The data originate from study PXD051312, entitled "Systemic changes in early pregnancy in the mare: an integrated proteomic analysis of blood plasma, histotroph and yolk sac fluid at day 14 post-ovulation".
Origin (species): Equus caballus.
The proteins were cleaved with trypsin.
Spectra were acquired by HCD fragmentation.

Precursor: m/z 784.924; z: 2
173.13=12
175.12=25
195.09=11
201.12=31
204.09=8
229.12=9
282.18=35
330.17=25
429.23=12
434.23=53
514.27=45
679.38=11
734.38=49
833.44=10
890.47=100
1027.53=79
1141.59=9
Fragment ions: y_1 = 175.12 | y_4 = 434.23 | y_7 = 734.38 | y_8 = 833.44 | y_9 = 890.47 | y_10 = 1027.53 | y_10 2+ = 514.27 | b_2 = 201.12 | b_4 = 429.23 | b_6 = 679.38 | b_3-H2O = 282.18 | a_2 = 173.13 | int. HG = 195.09 | int. VE = 229.12 | int. TVE = 330.17
Top hit: VTVEIHGVGKDTASR 99%
Calculated monoisotopic mass: 1567.8318 Da; Intensity explained: 97%; Protein: Phosphoinositide phospholipase C (PLCD1, A0A3Q2HRP7); Position in protein: 755-769; Taxon: Equus caballus; Observed mass: 1567.833 Da